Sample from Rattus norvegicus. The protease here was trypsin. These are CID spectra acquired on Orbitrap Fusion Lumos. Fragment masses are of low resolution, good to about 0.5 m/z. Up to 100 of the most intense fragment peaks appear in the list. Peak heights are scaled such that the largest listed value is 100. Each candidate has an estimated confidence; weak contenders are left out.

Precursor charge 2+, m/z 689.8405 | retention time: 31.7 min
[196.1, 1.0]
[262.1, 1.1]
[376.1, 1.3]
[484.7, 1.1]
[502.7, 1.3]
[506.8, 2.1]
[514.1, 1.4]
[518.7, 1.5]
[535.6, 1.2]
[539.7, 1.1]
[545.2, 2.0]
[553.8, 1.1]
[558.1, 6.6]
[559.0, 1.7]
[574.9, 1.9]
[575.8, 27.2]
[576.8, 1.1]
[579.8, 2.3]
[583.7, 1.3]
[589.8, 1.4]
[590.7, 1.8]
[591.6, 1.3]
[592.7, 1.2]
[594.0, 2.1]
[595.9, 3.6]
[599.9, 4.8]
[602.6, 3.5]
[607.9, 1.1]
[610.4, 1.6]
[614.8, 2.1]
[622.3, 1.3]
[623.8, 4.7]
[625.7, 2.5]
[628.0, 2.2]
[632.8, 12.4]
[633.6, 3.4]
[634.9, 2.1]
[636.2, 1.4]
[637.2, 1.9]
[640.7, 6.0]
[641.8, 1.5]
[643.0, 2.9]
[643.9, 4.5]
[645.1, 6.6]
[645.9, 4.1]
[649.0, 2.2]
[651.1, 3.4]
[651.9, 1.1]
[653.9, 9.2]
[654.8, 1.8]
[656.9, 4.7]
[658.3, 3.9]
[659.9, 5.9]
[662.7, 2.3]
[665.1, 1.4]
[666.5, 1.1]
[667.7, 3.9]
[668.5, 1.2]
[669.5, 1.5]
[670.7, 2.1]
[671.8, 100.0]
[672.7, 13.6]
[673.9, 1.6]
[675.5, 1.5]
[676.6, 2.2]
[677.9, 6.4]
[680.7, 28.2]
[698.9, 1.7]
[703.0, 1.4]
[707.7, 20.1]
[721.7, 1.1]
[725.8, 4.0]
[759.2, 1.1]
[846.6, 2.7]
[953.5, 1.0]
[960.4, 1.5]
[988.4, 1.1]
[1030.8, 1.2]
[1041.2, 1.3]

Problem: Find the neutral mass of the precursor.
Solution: By the relation M = (m/z − 1.00728) × 2, M is 1377.666 Da.

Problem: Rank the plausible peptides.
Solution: (+229.16)-ESSSSSHVSSR (prob. 95%)

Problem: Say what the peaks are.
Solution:
  680.7 precursor-18^2+
  846.6 y(8)